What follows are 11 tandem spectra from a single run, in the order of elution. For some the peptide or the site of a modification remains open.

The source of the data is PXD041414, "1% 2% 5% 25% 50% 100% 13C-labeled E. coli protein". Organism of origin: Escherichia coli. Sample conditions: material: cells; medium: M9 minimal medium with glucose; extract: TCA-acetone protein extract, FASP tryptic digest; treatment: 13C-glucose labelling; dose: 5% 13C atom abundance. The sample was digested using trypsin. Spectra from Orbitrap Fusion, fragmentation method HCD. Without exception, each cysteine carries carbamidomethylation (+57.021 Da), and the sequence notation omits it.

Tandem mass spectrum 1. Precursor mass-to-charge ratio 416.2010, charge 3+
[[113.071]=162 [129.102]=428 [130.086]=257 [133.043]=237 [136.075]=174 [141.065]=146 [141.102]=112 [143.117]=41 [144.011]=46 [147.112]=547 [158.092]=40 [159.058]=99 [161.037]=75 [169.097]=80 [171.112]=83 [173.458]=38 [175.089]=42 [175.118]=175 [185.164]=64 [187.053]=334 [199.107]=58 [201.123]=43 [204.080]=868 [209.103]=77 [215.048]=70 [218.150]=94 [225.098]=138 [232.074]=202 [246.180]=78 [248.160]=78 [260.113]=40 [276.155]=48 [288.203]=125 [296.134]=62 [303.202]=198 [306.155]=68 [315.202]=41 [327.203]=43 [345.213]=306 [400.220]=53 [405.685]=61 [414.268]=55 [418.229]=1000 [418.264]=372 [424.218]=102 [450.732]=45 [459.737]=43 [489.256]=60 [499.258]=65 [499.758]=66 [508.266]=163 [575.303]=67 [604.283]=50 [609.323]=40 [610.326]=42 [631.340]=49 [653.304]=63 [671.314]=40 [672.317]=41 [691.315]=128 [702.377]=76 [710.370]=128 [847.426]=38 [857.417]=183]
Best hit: CAPAHTTYPTK [99%]
Interpreted peaks: y_1-H2O 129.10 | y_1-NH3 130.09 | a_1 133.04 | immonium Y 136.08 | y_1 147.11 | a_2 204.08 | b_2 232.07 | y_2 248.16 | b_5-H2O^2 260.11 | internal PAH 306.16 | y_3-H2O 327.20 | y_3 345.21 | y_7^2 424.22 | y_8-H2O^2 450.73 | y_8^2 459.74 | y_9-H2O^2 499.26 | y_9-H2O^2 isotope 499.76 | y_9^2 508.27 | y_5 609.32 | internal PAHTTY 671.31 | y_6 710.37 | y_7 847.43

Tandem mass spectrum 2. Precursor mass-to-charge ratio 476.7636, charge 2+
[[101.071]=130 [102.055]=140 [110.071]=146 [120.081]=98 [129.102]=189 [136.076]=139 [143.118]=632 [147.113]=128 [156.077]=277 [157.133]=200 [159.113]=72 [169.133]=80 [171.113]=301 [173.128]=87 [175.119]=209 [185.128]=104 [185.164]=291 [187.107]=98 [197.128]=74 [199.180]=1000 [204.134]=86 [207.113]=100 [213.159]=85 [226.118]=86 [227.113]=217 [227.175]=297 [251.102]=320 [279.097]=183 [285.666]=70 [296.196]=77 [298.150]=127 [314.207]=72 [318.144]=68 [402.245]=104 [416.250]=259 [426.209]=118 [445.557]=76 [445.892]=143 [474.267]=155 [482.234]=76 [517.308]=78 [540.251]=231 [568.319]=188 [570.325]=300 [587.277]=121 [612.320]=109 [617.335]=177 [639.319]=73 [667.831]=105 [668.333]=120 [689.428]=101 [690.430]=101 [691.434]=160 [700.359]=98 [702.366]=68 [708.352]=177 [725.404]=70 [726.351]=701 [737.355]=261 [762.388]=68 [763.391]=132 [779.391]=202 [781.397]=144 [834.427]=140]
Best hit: IISVNGAAAH [99%]
Interpreted peaks: immonium H 110.07 | y_1 156.08 | a_2 199.18 | y_2 227.11 | b_2 227.18 | b_3-H2O 296.20 | y_3 298.15 | b_3 314.21 | y_5 426.21 | y_6 540.25 | y_7 639.32 | y_8 726.35

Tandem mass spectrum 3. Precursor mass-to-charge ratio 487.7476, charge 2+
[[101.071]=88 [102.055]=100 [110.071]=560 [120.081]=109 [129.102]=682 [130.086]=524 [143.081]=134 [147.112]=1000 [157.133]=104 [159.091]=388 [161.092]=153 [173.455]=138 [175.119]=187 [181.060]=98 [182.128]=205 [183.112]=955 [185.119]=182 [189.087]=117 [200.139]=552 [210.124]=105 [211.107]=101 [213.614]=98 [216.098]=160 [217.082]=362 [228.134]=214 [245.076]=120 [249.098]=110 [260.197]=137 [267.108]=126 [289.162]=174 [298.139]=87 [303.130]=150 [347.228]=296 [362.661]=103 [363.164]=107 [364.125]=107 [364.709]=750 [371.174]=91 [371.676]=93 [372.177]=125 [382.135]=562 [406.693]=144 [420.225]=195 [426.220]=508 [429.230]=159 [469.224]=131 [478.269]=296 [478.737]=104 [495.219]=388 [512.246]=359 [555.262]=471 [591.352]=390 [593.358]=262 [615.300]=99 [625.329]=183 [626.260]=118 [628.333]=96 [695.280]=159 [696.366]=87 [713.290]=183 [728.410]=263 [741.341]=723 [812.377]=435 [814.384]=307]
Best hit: DEHLMSLK at M+2 [99%]
Interpreted peaks: immonium E 102.06 | immonium H 110.07 | y_1-H2O 129.10 | y_1-NH3 130.09 | y_1 147.11 | a_2 217.08 | b_2 245.08 | y_2 260.20 | y_3 347.23 | b_3-H2O 364.13 | y_6^2 364.71 | b_3 382.14 | y_7-H2O^2 420.23 | y_7^2 429.23 | internal HLMS 469.22 | y_4 478.27 | b_4 495.22 | y_5 591.35 | b_5 626.26 | b_6-H2O 695.28 | b_6 713.29 | y_6 728.41

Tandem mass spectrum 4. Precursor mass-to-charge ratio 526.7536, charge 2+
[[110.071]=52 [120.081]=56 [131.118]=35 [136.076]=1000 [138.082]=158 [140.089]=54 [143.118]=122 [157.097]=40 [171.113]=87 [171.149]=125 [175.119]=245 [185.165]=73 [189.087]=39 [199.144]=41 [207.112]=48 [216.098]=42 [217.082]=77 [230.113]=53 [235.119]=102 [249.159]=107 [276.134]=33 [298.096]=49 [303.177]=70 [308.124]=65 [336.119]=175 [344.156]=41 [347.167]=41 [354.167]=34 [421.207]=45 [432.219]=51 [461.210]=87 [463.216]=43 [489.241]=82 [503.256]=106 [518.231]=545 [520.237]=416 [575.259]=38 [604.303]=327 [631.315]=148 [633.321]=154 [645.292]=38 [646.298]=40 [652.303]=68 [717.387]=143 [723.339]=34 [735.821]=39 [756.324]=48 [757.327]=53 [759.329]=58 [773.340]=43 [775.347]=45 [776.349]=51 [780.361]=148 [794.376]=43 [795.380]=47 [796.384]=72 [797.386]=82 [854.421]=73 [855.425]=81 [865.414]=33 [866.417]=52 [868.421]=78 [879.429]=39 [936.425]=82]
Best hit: N[Deamidated]GYLTAEQR [98%]
Interpreted peaks: immonium Y 136.08 | y_1 175.12 | y_2 303.18 | a_3 308.12 | b_3 336.12 | y_3 432.22 | y_4 503.26 | y_5 604.30 | y_6 717.39

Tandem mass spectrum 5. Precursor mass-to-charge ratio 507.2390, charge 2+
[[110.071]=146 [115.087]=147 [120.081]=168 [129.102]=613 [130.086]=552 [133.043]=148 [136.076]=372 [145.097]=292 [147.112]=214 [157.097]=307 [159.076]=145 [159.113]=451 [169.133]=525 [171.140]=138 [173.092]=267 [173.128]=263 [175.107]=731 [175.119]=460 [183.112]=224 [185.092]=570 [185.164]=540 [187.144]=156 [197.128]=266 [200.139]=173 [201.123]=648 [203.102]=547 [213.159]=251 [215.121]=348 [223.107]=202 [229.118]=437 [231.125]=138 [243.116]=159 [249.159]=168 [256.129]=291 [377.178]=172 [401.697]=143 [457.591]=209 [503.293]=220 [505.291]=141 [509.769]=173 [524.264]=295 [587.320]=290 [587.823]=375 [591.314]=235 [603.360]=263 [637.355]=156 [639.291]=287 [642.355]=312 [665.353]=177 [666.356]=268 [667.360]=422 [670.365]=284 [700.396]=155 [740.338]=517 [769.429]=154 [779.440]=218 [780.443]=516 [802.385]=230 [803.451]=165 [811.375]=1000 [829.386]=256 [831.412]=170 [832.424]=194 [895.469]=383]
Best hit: TTATDAFMR [99%]
Interpreted peaks: immonium F 120.08 | a_2 175.11 | y_1 175.12 | b_2-H2O 185.09 | b_2 203.10 | b_3-H2O 256.13 | y_4 524.26 | y_5 639.29 | y_6 740.34 | y_7 811.38

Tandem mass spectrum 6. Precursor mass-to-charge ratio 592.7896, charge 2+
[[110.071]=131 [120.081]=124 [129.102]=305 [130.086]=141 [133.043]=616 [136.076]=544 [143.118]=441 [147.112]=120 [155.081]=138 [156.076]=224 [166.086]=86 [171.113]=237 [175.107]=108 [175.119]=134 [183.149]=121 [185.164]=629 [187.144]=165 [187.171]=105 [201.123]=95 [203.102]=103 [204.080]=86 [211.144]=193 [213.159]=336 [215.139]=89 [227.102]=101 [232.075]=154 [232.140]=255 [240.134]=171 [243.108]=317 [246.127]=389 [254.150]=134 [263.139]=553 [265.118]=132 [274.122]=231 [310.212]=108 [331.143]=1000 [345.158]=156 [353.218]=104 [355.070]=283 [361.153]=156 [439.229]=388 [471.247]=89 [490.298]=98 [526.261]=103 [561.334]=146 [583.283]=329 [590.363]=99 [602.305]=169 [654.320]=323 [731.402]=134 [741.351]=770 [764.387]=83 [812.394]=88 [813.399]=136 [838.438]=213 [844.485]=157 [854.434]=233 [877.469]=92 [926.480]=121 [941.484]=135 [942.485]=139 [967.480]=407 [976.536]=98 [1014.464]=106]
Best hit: GICLSAGSPVSH [99%]
Interpreted peaks: immonium H 110.07 | immonium C(cam) 133.04 | a_2 143.12 | y_1 156.08 | b_2 171.11 | y_2 243.11 | b_3 331.14 | internal CLS 361.15 | y_4 439.23 | y_5 526.26 | y_6 583.28 | y_7 654.32 | y_8 741.35 | y_9 854.43 | y_10 1014.46

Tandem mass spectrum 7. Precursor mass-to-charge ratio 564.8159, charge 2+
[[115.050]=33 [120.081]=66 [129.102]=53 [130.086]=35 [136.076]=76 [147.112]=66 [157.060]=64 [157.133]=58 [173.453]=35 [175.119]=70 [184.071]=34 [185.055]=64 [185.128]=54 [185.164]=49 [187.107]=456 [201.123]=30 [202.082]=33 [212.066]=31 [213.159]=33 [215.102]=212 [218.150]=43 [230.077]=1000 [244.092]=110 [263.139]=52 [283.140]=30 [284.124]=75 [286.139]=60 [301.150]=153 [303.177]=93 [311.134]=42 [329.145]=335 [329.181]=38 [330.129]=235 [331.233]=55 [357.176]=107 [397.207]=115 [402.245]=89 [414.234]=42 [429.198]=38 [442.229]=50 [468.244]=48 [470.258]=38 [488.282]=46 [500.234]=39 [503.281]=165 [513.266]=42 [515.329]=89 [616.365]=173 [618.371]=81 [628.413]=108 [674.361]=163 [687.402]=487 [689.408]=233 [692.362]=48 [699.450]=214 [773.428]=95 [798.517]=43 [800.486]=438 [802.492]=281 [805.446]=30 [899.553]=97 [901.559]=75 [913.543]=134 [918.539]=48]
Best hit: NN[Deamidated]VLALGDLAK [55%]; N[Deamidated]NVLALGDLAK [45%]
Interpreted peaks, taking the likeliest candidate: y_1-H2O 129.10 | y_1-NH3 130.09 | y_1 147.11 | internal LA-CO 157.13 | internal LA 185.13 | internal VL-CO 185.16 | internal N[Deamidated]V-CO 187.11 | y_2-NH3 201.12 | a_2 202.08 | b_2-H2O 212.07 | internal VL 213.16 | internal N[Deamidated]V 215.10 | y_2 218.15 | b_2 230.08 | internal LGD 286.14 | a_3 301.15 | b_3-H2O 311.13 | b_3 329.15 | y_3 331.23 | internal ALGD 357.18 | a_4 414.23 | b_4 442.23 | y_5 503.28 | b_5 513.27 | y_6 616.37 | y_7 687.40 | y_8 800.49 | y_9 899.55

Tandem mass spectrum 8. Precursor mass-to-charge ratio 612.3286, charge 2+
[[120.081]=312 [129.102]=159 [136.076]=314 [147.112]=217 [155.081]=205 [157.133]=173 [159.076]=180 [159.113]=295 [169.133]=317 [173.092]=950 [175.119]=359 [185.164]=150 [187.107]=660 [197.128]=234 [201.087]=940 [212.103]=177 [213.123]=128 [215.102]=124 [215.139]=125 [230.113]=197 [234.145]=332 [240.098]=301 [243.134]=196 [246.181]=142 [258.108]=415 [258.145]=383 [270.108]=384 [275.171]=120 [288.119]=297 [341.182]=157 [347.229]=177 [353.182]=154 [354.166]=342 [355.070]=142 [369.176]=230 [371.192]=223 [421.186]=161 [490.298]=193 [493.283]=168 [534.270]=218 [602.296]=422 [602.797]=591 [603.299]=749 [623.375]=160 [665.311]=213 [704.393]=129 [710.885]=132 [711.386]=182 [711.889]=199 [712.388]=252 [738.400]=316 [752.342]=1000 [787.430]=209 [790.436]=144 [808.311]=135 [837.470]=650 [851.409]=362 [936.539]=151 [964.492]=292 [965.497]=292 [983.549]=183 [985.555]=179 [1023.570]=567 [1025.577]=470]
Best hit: AQ[Deamidated]SVVDYLISK [98%]
Interpreted peaks: y_1-H2O 129.10 | immonium Y 136.08 | y_1 147.11 | a_2 173.09 | b_2 201.09 | y_2 234.15 | b_3-H2O 270.11 | b_3 288.12 | y_3 347.23 | b_4-H2O 369.18 | y_5 623.38 | y_6 738.40 | y_7 837.47 | y_8 936.54 | y_9 1023.57

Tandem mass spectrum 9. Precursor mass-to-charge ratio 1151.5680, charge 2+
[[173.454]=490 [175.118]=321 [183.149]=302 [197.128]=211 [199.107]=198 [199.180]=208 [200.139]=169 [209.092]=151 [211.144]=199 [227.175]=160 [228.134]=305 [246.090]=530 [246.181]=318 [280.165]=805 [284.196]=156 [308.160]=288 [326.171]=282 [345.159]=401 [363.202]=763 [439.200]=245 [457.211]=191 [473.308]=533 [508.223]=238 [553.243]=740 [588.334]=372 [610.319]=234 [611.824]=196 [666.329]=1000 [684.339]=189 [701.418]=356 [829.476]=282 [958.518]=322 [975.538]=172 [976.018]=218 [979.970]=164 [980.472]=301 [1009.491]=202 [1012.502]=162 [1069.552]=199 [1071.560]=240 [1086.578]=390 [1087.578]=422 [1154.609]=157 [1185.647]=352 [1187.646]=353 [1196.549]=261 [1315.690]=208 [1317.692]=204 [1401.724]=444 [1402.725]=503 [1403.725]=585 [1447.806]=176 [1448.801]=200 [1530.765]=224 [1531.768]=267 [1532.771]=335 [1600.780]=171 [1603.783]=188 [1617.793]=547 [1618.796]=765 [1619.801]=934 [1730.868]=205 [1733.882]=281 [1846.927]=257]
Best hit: EPVMNLSESEVQEQLDNLVK at M+1 [99%]
Interpreted peaks: a_2 199.11 | b_2-H2O 209.09 | y_2 246.18 | b_3-H2O 308.16 | b_3 326.17 | internal VMN 345.16 | b_4-H2O 439.20 | b_4 457.21 | y_4 473.31 | b_5-H2O 553.24 | y_5 588.33 | b_6-H2O 666.33 | b_6 684.34 | y_6 701.42 | y_7 829.48 | y_8 958.52 | y_17-NH3^2 979.97 | y_17-NH3^2 isotope 980.47 | y_9-NH3 1069.55 | y_9 1086.58 | y_9 isotope 1087.58 | y_10 1185.65 | y_12 1401.72 | y_12 isotope 1402.73 | y_12 2nd isotope 1403.73 | y_13 1530.77 | y_13 isotope 1531.77 | y_13 2nd isotope 1532.77 | y_14-NH3 1600.78 | y_14 1617.79 | y_14 isotope 1618.80 | y_14 2nd isotope 1619.80 | y_15 1730.87

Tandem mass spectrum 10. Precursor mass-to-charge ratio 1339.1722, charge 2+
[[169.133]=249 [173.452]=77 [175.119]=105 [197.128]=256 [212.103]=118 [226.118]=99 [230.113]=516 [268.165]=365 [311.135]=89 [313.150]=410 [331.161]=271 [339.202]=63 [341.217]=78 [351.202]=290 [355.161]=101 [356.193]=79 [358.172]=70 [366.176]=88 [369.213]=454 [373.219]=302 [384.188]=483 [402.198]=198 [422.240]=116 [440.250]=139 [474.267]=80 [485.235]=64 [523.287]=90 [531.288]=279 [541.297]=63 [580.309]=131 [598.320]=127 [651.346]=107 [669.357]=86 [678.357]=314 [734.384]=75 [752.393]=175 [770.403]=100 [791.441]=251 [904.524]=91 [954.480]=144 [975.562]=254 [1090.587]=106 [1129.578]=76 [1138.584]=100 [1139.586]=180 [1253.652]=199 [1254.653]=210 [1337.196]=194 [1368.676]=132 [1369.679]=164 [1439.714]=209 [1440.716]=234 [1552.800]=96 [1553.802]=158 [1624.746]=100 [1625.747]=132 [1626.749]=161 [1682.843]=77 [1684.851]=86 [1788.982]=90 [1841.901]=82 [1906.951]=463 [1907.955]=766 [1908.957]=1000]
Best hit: TQTAPVATPQ[Deamidated]ELADYDAIIFGTPTR [85%]
Interpreted peaks: internal PV-CO 169.13 | y_1 175.12 | internal PV 197.13 | b_2-H2O 212.10 | b_2 230.11 | internal APV 268.17 | b_3-H2O 313.15 | b_3 331.16 | internal APVA 339.20 | y_3-NH3 356.19 | internal TAPV 369.21 | y_3 373.22 | b_4-H2O 384.19 | b_4 402.20 | y_4 474.27 | y_5 531.29 | b_6-H2O 580.31 | b_6 598.32 | b_7-H2O 651.35 | b_7 669.36 | y_6 678.36 | b_8-H2O 752.39 | b_8 770.40 | y_7 791.44 | y_8 904.52 | y_17^2 954.48 | y_9 975.56 | y_10 1090.59 | y_21-H2O^2 1129.58 | y_21^2 1138.58 | y_11 1253.65 | y_11 isotope 1254.65 | y_12 1368.68 | y_12 isotope 1369.68 | y_13 1439.71 | y_13 isotope 1440.72 | y_14 1552.80 | y_14 isotope 1553.80

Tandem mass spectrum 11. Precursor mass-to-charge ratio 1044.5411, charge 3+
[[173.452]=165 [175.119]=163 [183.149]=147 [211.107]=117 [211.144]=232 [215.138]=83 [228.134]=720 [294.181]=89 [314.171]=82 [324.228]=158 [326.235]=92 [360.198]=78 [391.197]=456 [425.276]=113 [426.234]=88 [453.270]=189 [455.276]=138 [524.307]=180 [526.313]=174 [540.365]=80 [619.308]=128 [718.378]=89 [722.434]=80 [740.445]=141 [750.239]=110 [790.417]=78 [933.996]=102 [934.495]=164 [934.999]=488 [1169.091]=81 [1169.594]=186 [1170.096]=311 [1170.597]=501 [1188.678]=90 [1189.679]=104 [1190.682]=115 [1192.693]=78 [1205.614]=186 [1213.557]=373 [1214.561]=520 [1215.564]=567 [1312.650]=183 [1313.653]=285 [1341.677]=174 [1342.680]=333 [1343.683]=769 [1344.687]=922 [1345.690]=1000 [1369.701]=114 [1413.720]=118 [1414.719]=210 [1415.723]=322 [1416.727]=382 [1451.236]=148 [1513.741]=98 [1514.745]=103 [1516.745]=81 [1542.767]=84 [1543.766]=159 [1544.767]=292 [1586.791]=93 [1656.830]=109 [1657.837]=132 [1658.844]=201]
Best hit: YLELAAQDKSIHTIDATQPLEAVM[Oxidation]DAIR at M+3 [30%]
Interpreted peaks: y_1 175.12 | b_21^2 1169.59 | b_21^2 isotope 1170.10 | y_21^2 1170.60 | y_12-H2O 1341.68 | y_12-NH3 1342.68 | y_12-NH3 isotope 1343.68 | y_12-NH3 2nd isotope 1344.69 | y_12-NH3 3rd isotope 1345.69 | b_12 1369.70 | y_13-NH3 1413.72 | y_13-NH3 isotope 1414.72 | y_13-NH3 2nd isotope 1415.72 | y_13-NH3 3rd isotope 1416.73 | y_15 1658.84